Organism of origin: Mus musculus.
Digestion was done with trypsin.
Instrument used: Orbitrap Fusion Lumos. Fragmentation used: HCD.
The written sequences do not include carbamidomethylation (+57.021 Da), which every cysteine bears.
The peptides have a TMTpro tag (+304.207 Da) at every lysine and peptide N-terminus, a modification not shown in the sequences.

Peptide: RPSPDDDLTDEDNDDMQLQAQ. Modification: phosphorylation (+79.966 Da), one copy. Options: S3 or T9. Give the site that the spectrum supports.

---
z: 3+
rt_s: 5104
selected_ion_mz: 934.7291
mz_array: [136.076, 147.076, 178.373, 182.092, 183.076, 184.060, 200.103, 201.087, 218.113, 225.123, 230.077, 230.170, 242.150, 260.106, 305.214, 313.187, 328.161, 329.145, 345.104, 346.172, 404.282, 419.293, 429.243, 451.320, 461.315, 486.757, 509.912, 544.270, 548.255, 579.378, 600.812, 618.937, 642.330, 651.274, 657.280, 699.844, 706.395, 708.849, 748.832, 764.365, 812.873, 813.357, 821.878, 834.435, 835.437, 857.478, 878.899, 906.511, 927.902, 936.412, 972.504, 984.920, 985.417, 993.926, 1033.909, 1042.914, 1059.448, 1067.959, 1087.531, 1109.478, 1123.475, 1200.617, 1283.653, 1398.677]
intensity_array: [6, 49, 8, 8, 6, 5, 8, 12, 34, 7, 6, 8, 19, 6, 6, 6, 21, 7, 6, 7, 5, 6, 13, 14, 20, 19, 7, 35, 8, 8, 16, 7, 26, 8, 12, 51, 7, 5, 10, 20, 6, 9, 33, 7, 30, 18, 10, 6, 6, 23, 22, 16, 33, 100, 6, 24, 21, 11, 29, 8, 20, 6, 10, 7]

Supporting ion data: b7^2+ at 544.270, b6 at 972.504 and b7 at 1087.531. Fit: T9, not S3. The site turns out to be T9: RPSPDDDLT[Phospho]DEDNDDMQLQAQ.

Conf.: 99%
Assigned peaks:
mz,ion
147.08,y1
218.11,y2
346.17,y3
461.32,b1
857.48,b5
429.24,b5^2+
972.50,b6
486.76,b6^2+
1087.53,b7
544.27,b7^2+
1200.62,b8
600.81,b8^2+
748.83,b10^2+
813.36,b11^2+
1042.91,b15^2+
200.10,y2-H2O
201.09,y2-NH3
328.16,y3-H2O
329.15,y3-NH3
1283.65,b9-H3PO4
642.33,b9-H3PO4^2+
1398.68,b10-H3PO4
699.84,b10-H3PO4^2+
764.37,b11-H3PO4^2+
821.88,b12-H3PO4^2+
878.90,b13-H3PO4^2+
936.41,b14-H3PO4^2+
993.93,b15-H3PO4^2+
1033.91,b15-H2O^2+
1059.45,b16-H3PO4^2+
1123.48,b17-H3PO4^2+
230.08,DN internal
242.15,QL internal
260.11,MQ internal
313.19,LQA internal
345.10,DND internal
305.21,whole tag